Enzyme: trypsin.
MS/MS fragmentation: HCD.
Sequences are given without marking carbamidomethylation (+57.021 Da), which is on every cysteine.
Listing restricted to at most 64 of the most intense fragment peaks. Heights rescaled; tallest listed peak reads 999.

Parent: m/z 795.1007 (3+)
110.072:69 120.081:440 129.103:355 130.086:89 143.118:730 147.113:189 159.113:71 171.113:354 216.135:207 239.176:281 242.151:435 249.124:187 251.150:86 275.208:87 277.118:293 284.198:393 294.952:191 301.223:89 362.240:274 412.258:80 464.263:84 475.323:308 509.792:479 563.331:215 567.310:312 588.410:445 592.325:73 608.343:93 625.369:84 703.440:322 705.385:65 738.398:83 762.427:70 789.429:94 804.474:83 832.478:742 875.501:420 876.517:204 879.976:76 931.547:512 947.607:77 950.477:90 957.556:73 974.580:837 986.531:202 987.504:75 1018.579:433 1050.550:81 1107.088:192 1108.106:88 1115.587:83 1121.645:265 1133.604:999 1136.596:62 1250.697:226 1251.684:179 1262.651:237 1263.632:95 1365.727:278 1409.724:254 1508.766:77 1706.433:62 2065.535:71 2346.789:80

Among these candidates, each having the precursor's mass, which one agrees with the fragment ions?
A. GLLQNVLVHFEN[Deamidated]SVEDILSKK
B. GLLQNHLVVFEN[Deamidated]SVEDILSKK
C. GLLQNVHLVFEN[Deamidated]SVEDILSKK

Choice C (GLLQNVHLVFEN[Deamidated]SVEDILSKK).

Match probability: 99%
Annotation: y10 = 1133.60 | b9 = 974.58 | y7 = 832.48 | a2 = 143.12 | y8 = 931.55 | y9^2+ = 509.79 | y5 = 588.41 | F immonium = 120.08 | internal-LQ = 242.15 | y9 = 1018.58 | b8 = 875.50 | b3 = 284.20 | y1-18 = 129.10 | b2 = 171.11 | y6 = 703.44 | y10^2+ = 567.31 | y4 = 475.32 | internal-FE = 277.12 | b12 = 1365.73 | y3 = 362.24 | b10 = 1121.65 | y12 = 1409.72 | y11 = 1262.65 | b11 = 1250.70 | internal-SK = 216.14 | y17^2+ = 986.53 | y19^2+ = 1107.09 | y1 = 147.11 | internal-FE-28 = 249.12 | prec-17^3+ = 789.43 | b6-17 = 608.34 | y1-17 = 130.09 | y2 = 275.21 | internal-HL = 251.15 | internal-NVHL = 464.26 | b6 = 625.37 | y10-18 = 1115.59 | y19^3+ = 738.40 | y18^2+ = 1050.55 | b4 = 412.26 | y13 = 1508.77 | y15^2+ = 879.98 | b9-17 = 957.56 | b7 = 762.43 | H immonium = 110.07